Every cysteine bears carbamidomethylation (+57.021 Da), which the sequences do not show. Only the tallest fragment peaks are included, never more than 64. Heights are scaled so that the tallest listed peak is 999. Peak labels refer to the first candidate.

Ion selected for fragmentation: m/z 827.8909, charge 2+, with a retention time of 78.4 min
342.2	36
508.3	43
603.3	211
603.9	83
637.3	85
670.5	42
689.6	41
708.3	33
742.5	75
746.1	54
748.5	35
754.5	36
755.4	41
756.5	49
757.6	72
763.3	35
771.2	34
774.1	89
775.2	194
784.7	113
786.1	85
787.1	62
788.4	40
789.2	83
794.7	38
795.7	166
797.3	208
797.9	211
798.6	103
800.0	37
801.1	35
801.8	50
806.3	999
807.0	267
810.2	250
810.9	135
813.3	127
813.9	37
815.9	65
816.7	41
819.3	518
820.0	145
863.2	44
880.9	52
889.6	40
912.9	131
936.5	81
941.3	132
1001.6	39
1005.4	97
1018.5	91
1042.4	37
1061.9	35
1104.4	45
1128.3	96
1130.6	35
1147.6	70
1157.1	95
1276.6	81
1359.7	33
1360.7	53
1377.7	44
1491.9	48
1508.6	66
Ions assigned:
508.3: y4
637.3: y5
936.5: y8
603.3: y10^2
742.5: y12^2
889.6: b7
1018.5: b8
1147.6: b9
1276.6: b10
1377.7: b11
1508.6: b12
1001.6: b8-NH3
1130.6: b9-NH3
1359.7: b11-H2O
1360.7: b11-NH3
819.3: p-H2O^2
Possible identities: {"(+43.01)-QYDRLGLEEETMK": "very likely, 85%"}
Modifications: carbamylation on the N-terminus; Calculated mass: 1653.7668 Da; Precursor error: +0.2 ppm; Matched intensity: 24%; Bonds covered: 9 of 12; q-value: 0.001; From protein: HPr kinase/phosphorylase (hprK, O34483); Residues: 240-252; Protein's organism: Bacillus subtilis

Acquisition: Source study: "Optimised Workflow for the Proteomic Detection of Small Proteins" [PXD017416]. Material from Bacillus subtilis subsp. subtilis str. 168 was analysed. Cells sonicated; optional small-protein enrichment on 8.5 nm pore styrene-divinylbenzene resin; TCEP/iodoacetamide; digestion with trypsin, Lys-C or Arg-C (RapiGest in main experiment); C18 tips; nanoLC C18 20 cm; top20 CID on Orbitrap Elite or top10 HCD on Q Exactive. Protease for the digest: trypsin. Ions fragmented via CID. Fragments were measured at unit resolution, so match them within 0.5 m/z.